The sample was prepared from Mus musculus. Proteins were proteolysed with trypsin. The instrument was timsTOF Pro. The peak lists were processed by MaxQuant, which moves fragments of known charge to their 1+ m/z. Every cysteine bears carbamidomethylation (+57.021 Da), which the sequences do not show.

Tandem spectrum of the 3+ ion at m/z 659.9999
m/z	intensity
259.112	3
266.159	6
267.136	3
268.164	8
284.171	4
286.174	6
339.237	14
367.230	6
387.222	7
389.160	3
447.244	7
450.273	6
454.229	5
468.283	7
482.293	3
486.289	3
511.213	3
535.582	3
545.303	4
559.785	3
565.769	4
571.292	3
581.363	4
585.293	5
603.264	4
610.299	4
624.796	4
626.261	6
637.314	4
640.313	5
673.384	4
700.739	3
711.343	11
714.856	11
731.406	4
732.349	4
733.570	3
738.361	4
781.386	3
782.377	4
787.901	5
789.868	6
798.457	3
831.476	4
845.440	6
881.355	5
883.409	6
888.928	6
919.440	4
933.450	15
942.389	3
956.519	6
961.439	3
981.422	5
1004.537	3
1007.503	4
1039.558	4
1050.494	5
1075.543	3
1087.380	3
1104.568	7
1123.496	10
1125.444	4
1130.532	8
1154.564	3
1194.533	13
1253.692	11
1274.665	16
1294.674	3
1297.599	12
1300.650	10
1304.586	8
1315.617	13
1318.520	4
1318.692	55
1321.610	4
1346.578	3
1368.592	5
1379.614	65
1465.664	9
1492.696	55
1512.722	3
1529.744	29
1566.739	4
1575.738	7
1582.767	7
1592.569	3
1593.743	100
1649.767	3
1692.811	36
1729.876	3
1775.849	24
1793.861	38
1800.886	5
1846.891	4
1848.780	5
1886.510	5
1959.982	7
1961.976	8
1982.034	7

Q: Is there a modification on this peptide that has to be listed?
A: Yes. Modification list: oxidation on M11.

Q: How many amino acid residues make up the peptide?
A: 18 residues long.

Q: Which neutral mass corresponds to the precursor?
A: 1976.978 Da, from (m/z − 1.00728) × 3.

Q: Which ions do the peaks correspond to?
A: 266.159 = y(2)-H2O; 268.164 = b(3)-H2O; 284.171 = y(2); 286.174 = b(3); 367.230 = b(4)-H2O; 468.283 = b(5)-H2O; 486.289 = b(5); 581.363 = b(6)-H2O; 610.299 = y(4); 711.343 = y(5); 782.377 = y(6); 888.928 = y(16)-NH3 2+; 919.440 = y(7); 1123.496 = y(9); 1130.532 = y(10)-CH4SO; 1194.533 = y(10); 1304.586 = y(11)-H2O; 1315.617 = y(12)-CH4SO; 1379.614 = y(12); 1492.696 = y(13); 1529.744 = y(14)-CH4SO; 1575.738 = y(14)-H2O; 1593.743 = y(14); 1692.811 = y(15); 1775.849 = y(16)-H2O; 1793.861 = y(16); 1846.891 = y(17)-H2O

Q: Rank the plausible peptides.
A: LATVTLGQAGM[+15.9949]HATYYHK
Chance of being right: 99%